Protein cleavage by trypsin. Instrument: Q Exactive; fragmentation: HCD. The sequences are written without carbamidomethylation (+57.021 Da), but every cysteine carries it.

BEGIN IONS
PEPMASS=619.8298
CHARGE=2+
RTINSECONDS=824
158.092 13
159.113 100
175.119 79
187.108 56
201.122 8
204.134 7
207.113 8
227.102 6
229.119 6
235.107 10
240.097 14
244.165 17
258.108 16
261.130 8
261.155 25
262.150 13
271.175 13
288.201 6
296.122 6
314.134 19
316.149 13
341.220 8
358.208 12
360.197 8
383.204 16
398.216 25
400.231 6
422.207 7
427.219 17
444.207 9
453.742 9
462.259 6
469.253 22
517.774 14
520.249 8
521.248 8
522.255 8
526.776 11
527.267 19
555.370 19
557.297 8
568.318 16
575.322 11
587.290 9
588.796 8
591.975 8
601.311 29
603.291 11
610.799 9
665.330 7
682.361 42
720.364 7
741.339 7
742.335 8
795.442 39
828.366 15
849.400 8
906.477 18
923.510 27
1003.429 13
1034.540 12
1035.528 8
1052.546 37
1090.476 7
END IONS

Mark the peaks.
261.155 y2 | 398.216 y3 | 469.253 y4 | 568.318 y5 | 682.361 y6 | 795.442 y7 | 923.510 y8 | 462.259 y8^2 | 1052.546 y9 | 526.776 y9^2 | 187.108 b2 | 316.149 b3 | 444.207 b4 | 557.297 b5 | 665.330 y6-17 | 906.477 y8-17 | 453.742 y8-17^2 | 1034.540 y9-18 | 1035.528 y9-17 | 517.774 y9-18^2 | 159.113 a2 | 201.122 int(VE-28) | 229.119 int(VE) | 240.097 int(EQ-18) | 258.108 int(EQ)

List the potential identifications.
SVEQLNVAHNK
Conf.: 99%
Other possibilities: none in contention

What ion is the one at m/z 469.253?
m/z 469.253, ion y4, the last 4 residues (AHNK), charge 1+.